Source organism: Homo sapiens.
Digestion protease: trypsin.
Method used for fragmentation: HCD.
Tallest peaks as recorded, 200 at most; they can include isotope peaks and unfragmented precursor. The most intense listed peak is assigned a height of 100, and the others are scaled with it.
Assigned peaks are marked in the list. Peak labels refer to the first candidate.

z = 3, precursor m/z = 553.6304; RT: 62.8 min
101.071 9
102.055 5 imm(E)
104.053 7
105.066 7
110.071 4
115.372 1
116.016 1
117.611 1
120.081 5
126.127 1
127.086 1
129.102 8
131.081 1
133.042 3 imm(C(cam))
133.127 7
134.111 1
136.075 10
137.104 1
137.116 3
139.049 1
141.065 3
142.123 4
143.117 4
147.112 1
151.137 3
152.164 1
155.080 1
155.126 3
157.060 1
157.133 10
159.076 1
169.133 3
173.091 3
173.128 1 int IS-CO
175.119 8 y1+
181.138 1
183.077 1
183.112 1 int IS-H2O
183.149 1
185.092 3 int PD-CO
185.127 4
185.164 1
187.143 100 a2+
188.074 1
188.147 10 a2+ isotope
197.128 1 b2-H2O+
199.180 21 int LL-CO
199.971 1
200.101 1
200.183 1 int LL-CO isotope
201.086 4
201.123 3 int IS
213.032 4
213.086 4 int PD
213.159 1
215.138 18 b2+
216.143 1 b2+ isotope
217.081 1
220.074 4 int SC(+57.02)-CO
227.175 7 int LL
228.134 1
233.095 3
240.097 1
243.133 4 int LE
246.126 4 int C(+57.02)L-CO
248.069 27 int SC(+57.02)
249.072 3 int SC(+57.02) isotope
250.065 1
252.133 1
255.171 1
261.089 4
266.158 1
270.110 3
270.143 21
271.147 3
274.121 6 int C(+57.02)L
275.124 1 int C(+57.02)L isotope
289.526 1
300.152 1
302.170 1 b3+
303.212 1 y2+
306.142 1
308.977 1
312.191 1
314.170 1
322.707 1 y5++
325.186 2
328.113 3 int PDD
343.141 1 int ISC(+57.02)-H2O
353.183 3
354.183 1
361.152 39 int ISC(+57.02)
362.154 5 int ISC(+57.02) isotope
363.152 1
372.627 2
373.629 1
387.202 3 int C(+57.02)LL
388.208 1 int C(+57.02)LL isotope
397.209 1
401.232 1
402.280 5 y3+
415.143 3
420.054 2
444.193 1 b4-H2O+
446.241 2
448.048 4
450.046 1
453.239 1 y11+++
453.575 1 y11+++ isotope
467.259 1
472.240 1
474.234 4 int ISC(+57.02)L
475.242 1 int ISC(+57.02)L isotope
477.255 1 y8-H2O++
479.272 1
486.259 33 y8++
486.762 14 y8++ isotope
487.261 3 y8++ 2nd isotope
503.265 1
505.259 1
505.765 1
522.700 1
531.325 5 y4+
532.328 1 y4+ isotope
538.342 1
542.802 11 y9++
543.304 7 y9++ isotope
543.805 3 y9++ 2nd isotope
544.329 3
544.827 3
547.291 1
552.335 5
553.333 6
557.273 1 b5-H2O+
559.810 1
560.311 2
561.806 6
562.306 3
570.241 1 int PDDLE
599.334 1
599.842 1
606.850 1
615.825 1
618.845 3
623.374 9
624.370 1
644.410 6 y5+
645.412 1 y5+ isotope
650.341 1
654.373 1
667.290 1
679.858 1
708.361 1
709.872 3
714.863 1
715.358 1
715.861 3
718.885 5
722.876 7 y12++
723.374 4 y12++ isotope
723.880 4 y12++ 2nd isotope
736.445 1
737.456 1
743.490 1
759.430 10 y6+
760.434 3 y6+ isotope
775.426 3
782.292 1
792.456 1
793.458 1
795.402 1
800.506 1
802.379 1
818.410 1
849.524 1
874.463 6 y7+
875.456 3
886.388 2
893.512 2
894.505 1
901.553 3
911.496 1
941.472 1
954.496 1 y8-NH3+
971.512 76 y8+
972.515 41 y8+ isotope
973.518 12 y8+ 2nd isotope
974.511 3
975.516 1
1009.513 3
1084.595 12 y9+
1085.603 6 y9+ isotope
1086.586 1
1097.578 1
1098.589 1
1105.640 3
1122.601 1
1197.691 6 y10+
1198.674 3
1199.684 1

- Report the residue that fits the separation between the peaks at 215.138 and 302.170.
  gap=87.032; residue=serine (S); residue mass=87.032

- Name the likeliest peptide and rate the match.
  TISC(+57.02)LLPDDLEVKR (very strong)